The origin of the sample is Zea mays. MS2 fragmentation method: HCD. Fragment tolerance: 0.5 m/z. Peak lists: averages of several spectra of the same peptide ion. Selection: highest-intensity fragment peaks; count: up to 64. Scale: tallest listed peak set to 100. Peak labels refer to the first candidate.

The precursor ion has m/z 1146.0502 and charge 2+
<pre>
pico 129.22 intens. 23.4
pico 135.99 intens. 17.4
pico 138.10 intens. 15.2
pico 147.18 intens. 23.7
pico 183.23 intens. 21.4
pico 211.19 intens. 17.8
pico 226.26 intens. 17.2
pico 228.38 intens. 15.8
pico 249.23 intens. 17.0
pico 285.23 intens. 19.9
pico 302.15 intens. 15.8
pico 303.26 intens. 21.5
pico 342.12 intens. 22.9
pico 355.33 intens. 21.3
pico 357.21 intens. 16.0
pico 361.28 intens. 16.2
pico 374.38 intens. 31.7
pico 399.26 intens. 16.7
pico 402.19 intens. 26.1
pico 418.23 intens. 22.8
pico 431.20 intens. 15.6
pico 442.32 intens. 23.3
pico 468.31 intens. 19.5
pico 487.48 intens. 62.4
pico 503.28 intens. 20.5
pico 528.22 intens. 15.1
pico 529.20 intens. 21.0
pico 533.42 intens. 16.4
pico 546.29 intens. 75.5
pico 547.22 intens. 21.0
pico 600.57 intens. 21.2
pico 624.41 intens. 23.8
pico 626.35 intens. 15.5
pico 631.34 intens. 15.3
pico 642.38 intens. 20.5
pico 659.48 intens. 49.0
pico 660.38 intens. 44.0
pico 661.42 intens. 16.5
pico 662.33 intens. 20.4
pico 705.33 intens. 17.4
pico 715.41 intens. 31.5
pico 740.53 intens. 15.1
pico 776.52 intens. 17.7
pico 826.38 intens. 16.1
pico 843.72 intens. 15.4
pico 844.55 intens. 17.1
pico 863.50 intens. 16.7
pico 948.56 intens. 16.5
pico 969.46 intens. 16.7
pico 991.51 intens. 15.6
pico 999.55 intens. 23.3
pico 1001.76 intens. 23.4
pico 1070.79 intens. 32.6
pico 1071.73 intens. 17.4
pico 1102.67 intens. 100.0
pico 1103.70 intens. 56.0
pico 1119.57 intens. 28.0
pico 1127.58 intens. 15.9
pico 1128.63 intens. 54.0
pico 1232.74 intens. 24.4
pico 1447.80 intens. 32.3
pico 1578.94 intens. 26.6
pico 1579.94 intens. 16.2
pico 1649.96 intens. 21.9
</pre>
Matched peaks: y21 2+ 1102.67, y14 1447.80, y14-H2O 2+ 715.41, y11 1119.57, y15 1578.94, y12 1232.74, b6-H2O 624.41, b4 442.32, y4 418.23, y16 1649.96, b6 642.38, a3 285.23, y8 776.52, y7 705.33, b8 844.55, y9 863.50, y5 533.42, y15 isotope 1579.94, b8-H2O 826.38, y10 991.51
Interpretation: SPQELSAMSQIQQSATADVSGR (0.98)
PTMs: none
Molecular formula: C92H155N29O37S
Monoisotopic mass: 2290.0859 Da
Bond coverage: 13 of 21